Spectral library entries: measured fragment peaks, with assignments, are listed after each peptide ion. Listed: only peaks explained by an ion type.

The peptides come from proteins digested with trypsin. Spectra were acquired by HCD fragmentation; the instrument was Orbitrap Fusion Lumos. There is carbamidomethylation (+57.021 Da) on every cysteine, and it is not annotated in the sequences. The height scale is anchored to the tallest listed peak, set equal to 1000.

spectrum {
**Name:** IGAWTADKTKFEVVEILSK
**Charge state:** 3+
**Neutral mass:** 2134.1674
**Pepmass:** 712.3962
#m/z,интенсивность,отнесение
120.081,424,Imm-F
129.103,491,y1-H2O
130.087,107,y1-NH3
143.118,170,a2
147.113,289,y1
159.092,613,Imm-W
171.113,696,b2
173.129,164,LS-CO internal
201.124,125,LS internal
234.146,391,y2
242.151,372,b3
258.125,130,AW internal
277.119,226,FE internal
347.230,187,y3
400.236,286,a4
428.231,145,b4
460.315,142,y4
536.794,119,b10^2
589.357,159,y5
610.329,108,b11^2
632.018,188,y16^3
655.697,271,y17^3
674.704,487,y18^3
688.426,316,y6
706.393,183,precursor-H2O^3
768.439,161,y13^2
787.495,290,y7
803.958,461,y14^2
838.438,120,b15^2
854.482,1000,y15^2
916.537,270,y8
944.485,108,b9
947.521,589,y16^2
983.040,308,y17^2
1011.551,797,y18^2
1063.603,352,y9
}
Est. probability: 99%

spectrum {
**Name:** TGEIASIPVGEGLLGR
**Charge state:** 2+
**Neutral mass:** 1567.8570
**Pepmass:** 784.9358
#m/z,интенсивность,отнесение
102.055,21,Imm-E
131.082,18,a2
159.077,82,b2
175.120,27,y1
183.150,24,IP-CO internal
185.129,15,IA internal
187.072,29,GE internal
197.129,28,PV internal
211.145,16,IP internal
215.140,19,EI-CO internal
232.141,23,y2
243.135,27,EI internal
254.151,36,PVG internal
260.125,17,a3
270.110,16,b3-H2O
272.161,16,IAS internal
288.120,271,b3
300.157,43,GEI internal
371.194,23,GEIA internal
373.210,45,a4
383.194,27,b4-H2O
401.205,82,b4
444.247,23,a5
449.263,18,y9^2
454.232,33,b5-H2O
472.242,50,b5
515.332,46,y5
531.280,14,a6
541.264,102,b6-H2O
559.274,47,b6
644.368,18,a7
654.348,52,b7-H2O
672.358,13,b7
701.397,49,y7
800.465,19,y8
879.507,14,y9-H2O
880.496,23,y9-NH3
897.518,1000,y9
1010.602,78,y10
1097.634,175,y11
1168.671,145,y12
1281.755,15,y13
}
Est. probability: 99%

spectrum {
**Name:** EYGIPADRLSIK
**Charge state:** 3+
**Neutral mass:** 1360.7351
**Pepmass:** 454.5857
#m/z,интенсивность,отнесение
102.055,39,a1
129.103,188,y1-H2O
130.087,145,y1-NH3
136.076,157,Imm-Y
147.113,246,y1
242.187,24,y2-H2O
260.198,162,y2
265.119,127,a2
275.104,93,b2-H2O
350.136,26,b3
401.744,25,y7^2
441.265,43,y8-H2O^2
441.761,34,y8-NH3^2
450.271,1000,y8^2
535.324,60,y10^2
640.344,76,PADRLS internal
731.443,36,y6
802.480,81,y7
899.533,101,y8
}
Est. probability: 99%

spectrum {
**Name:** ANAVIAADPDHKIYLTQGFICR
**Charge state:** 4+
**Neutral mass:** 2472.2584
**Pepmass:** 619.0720
#m/z,интенсивность,отнесение
120.081,387,Imm-F
136.076,465,Imm-Y
143.119,296,AV-CO internal
157.134,282,IA-CO internal
158.093,163,a2
169.061,405,b2-NH3
171.114,153,AV internal
175.120,144,y1
185.129,282,IA internal
185.166,429,VI-CO internal
186.088,1000,b2
213.161,222,VI internal
215.140,127,LT internal
257.126,741,b3
284.198,181,AVI internal
285.157,103,NAV internal
328.200,124,a4
335.151,136,y2
339.168,195,b4-NH3
356.195,181,b4
371.195,164,IAAD internal
448.236,177,y3
595.305,149,y4
652.326,766,y5
669.007,229,y17^3
706.701,397,y18^3
768.414,180,y12^2
780.385,350,y6
805.422,159,b9-H2O
865.947,105,y14-NH3^2
874.454,539,y14^2
881.434,396,y7
931.968,155,y15^2
967.486,260,y16^2
994.512,189,y8
1003.005,503,y17^2
1059.545,209,y18^2
1157.581,165,y9
}
Est. probability: 99%